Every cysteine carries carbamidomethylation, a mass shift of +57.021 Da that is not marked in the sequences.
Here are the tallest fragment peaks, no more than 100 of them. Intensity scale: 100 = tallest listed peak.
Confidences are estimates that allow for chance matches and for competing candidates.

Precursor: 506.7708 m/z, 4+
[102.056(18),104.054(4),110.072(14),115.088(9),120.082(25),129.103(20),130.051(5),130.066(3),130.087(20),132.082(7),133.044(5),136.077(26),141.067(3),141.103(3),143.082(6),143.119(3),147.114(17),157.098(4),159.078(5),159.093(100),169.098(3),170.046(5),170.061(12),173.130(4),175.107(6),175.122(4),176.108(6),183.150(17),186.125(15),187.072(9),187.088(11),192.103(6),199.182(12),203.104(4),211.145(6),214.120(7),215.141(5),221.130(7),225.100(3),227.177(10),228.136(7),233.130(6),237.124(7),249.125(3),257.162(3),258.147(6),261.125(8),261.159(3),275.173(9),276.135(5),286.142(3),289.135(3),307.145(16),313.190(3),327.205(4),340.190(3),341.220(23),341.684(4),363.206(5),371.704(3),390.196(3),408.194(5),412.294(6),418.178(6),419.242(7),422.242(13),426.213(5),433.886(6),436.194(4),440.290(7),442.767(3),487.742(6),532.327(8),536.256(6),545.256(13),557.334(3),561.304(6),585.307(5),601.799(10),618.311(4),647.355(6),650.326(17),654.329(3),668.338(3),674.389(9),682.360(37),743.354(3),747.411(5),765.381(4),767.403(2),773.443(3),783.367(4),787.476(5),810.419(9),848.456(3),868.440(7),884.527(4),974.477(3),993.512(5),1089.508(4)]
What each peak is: 147.114 y1 +K, 307.145 y2 +C, 974.477 y8, 487.742 y8^2, 1089.508 y9 +D, 545.256 y9^2, 601.799 y10^2 +I, 650.326 y11^2 +P, 433.886 y11^3, 743.354 y13^2 +GE, 227.177 b2 +II, 341.220 b3 +N, 440.290 b4 +V, 129.103 y1-H2O, 130.087 y1-NH3, 289.135 y2-H2O, 418.178 y3-H2O, 536.256 y9-H2O^2, 199.182 a2, 412.294 a4, 286.142 VGE internal, 313.190 NVV internal, 327.205 INV internal, 340.190 EPI internal, 426.213 DRGP internal, 102.056 immonium E, 133.044 immonium C(cam)
Best hit: IINVVGEPIDDRGPIECK [very strong, 99%]
Modifications: only the fixed ones | Mass error: +6.5 ppm | Matched intensity: 30% | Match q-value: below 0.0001 | From protein: ATP synthase subunit beta (ATP2, A0A1D8PKZ9) | Protein positions: 121-138 | Observed mass: 2023.054 Da | Residues the ladder does not order: G6-E7, D11-E16

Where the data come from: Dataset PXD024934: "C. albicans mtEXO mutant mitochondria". Biological source: Candida albicans. Sample conditions: material: isolated mitochondria; extract: FASP trypsin digest. Digested with trypsin. The instrument was LTQ Orbitrap Elite, and the fragmentation method was HCD.